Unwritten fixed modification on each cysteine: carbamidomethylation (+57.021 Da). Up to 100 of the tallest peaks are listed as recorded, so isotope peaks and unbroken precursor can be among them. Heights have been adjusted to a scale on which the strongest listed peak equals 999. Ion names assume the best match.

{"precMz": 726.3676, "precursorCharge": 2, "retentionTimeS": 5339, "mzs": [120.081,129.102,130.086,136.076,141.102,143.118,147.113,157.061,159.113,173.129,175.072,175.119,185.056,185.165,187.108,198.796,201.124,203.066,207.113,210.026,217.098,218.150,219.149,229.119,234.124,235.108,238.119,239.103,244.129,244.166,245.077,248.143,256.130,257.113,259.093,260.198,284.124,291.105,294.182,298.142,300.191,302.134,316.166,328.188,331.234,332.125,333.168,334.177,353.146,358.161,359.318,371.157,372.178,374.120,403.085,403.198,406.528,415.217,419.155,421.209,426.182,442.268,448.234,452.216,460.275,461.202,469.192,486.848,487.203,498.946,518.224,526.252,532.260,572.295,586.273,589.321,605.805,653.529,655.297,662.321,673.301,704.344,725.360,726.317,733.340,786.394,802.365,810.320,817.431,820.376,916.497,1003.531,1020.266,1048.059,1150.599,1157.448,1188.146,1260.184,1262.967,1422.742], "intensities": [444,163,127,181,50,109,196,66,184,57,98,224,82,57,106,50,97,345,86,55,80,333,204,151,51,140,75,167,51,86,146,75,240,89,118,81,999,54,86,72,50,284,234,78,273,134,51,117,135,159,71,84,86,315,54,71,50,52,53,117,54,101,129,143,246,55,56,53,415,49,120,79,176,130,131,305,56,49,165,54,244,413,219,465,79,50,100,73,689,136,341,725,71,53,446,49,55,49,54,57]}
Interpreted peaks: 284.124 -> b3-18 | 1003.531 -> y9 | 817.431 -> y7 | 1150.599 -> y10 | 120.081 -> imm(F) | 487.203 -> internal-LDEE | 704.344 -> y6 | 203.066 -> b2 | 916.497 -> y8 | 218.150 -> y2 | 374.120 -> internal-DEE | 589.321 -> y5 | 302.134 -> b3 | 331.234 -> y3 | 460.275 -> y4 | 316.166 -> internal-SVF-18 | 147.113 -> y1 | 159.113 -> internal-SV-28 | 129.102 -> y1-18 | 358.161 -> internal-LDE | 229.119 -> internal-LD | 245.077 -> internal-DE | 235.108 -> internal-FS | 572.295 -> y5-17 | 130.086 -> y1-17 | 518.224 -> b5-18 | 259.093 -> internal-EE | 421.209 -> internal-SVFS | 334.177 -> internal-SVF | 187.108 -> internal-SV | 442.268 -> y4-18 | 175.072 -> a2 | 201.124 -> y2-17 | 372.178 -> internal-EEI | 207.113 -> internal-FS-28 | 185.056 -> b2-18 | 217.098 -> internal-FS-18 | 328.188 -> internal-VLD | 415.217 -> internal-SVLD | 300.191 -> internal-SVL
Interpretation: N(+0.98)SVFSVLDEEIAK (confidence 99%)
Modifications: deamidation on N1; Molecular formula: C64H102N14O24; Calculated monoisotopic mass: 1450.7191 Da; Intensity explained: 62%; Backbone bonds with an ion: 11 of 12; Taxon: Homo sapiens

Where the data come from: The biological material was derived from Homo sapiens. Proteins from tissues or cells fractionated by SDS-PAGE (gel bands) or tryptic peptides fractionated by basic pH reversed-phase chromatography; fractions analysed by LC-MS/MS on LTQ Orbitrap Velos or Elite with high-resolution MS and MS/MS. Recorded for this sample: clinical group: histologically normal; time: fetal; material: brain; extract: basic reversed-phase peptide fractionation; method: basic reversed-phase fractionation, LTQ Orbitrap Elite; fraction: 01. The digesting enzyme was trypsin. Fragmentation = HCD.